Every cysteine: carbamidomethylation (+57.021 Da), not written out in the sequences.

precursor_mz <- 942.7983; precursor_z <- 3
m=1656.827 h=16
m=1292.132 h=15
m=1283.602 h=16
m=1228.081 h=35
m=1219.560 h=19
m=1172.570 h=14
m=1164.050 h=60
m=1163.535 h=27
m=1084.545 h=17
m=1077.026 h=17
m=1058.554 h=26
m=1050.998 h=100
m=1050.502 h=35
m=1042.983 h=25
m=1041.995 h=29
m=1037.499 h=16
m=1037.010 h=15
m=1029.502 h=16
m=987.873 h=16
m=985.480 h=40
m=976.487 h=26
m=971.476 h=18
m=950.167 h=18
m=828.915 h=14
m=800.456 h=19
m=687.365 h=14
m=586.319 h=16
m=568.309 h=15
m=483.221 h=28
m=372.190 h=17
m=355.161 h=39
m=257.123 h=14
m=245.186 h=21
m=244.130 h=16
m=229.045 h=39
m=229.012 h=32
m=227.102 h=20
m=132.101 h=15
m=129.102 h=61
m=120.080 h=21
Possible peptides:
* KENTITINCVTFPHPDTMPEQQLL (probable, 90%)
Modifications: only the fixed ones | Mass error: +0.1 ppm | Share of listed intensity explained: 32% | Bond coverage: 8 of 23 | From protein: Growth arrest-specific protein 7 (GAS7, O60861) | Position in protein: 170-193 | Organism: Homo sapiens | Residues whose order the peaks leave open: K1-N3, T4-I5, N8-M18, P19-E20
Peak labels:
m=1656.827 h=16 none
m=1292.132 h=15 none
m=1283.602 h=16 none
m=1228.081 h=35 y(21)²⁺
m=1219.560 h=19 none
m=1172.570 h=14 none
m=1164.050 h=60 none
m=1163.535 h=27 b(20)²⁺
m=1084.545 h=17 none
m=1077.026 h=17 none
m=1058.554 h=26 none
m=1050.998 h=100 none
m=1050.502 h=35 b(18)²⁺
m=1042.983 h=25 none
m=1041.995 h=29 b(18)-NH3²⁺
m=1037.499 h=16 none
m=1037.010 h=15 none
m=1029.502 h=16 none
m=987.873 h=16 none
m=985.480 h=40 none
m=976.487 h=26 none
m=971.476 h=18 none
m=950.167 h=18 none
m=828.915 h=14 none
m=800.456 h=19 b(7)
m=687.365 h=14 b(6)
m=586.319 h=16 b(5)
m=568.309 h=15 b(5)-H2O
m=483.221 h=28 int. PEQQ
m=372.190 h=17 b(3)
m=355.161 h=39 b(3)-NH3
m=257.123 h=14 none
m=245.186 h=21 y(2)
m=244.130 h=16 none
m=229.045 h=39 none
m=229.012 h=32 none
m=227.102 h=20 none
m=132.101 h=15 y(1)
m=129.102 h=61 none
m=120.080 h=21 immonium F

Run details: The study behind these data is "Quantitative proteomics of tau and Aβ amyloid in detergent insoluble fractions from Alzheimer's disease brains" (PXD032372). The biological source of the sample is Homo sapiens. Protein cleavage by Lys-N. Data were collected with HCD fragmentation on Orbitrap Eclipse.